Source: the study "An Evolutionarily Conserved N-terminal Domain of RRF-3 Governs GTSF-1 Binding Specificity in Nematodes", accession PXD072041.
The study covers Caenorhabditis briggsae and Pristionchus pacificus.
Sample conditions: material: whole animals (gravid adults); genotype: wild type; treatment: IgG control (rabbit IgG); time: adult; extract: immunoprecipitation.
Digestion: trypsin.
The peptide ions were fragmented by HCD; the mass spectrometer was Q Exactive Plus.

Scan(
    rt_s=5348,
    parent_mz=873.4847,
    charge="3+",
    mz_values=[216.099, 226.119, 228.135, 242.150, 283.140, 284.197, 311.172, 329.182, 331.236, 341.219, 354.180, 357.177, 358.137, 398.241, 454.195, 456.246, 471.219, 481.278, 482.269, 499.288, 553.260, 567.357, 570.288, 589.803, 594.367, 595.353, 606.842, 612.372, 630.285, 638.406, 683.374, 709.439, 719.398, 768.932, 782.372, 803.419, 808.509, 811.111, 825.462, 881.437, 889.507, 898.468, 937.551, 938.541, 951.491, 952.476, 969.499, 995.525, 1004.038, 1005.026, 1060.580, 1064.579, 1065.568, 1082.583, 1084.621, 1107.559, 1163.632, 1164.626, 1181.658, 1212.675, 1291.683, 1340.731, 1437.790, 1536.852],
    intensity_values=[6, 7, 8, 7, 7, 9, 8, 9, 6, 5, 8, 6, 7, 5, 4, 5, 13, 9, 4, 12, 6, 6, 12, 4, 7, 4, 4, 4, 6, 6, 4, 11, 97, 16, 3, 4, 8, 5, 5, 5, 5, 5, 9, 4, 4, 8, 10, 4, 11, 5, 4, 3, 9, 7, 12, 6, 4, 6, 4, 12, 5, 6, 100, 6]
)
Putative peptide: AVLNTINDGALVPGAGAFEVAAHVALK (prob. 99%)
Modified residues: none
Calculated monoisotopic mass: 2617.4228 Da
Matched intensity: 86%
Bonds covered: 18 of 26
Assignments: {"216.099": "int. NT", "226.119": "int. PGA", "228.135": "int. LN", "242.150": "int. GAL", "283.140": "int. PGAG", "284.197": "b3", "311.172": "int. LNT-H2O", "329.182": "int. LNT", "331.236": "y3", "341.219": "int. GALV", "354.180": "int. PGAGA", "357.177": "int. DGAL", "358.137": "int. NDGA", "398.241": "b4", "481.278": "b5-H2O", "482.269": "b5-NH3", "499.288": "b5", "567.357": "y5", "594.367": "b6-H2O", "595.353": "b6-NH3", "606.842": "y12++", "612.372": "b6", "638.406": "y6", "709.439": "y7", "719.398": "y15++", "768.932": "y16++", "808.509": "y8", "825.462": "y17++", "881.437": "b9-NH3", "889.507": "y19++", "898.468": "b9", "937.551": "y9", "951.491": "b10-H2O", "952.476": "b10-NH3", "969.499": "b10", "995.525": "y21-NH3++", "1004.038": "y21++", "1060.580": "y22++", "1064.579": "b11-H2O", "1065.568": "b11-NH3", "1082.583": "b11", "1084.621": "y10", "1163.632": "b12-H2O", "1164.626": "b12-NH3", "1181.658": "b12", "1212.675": "y12", "1340.731": "y14", "1437.790": "y15", "1536.852": "y16"}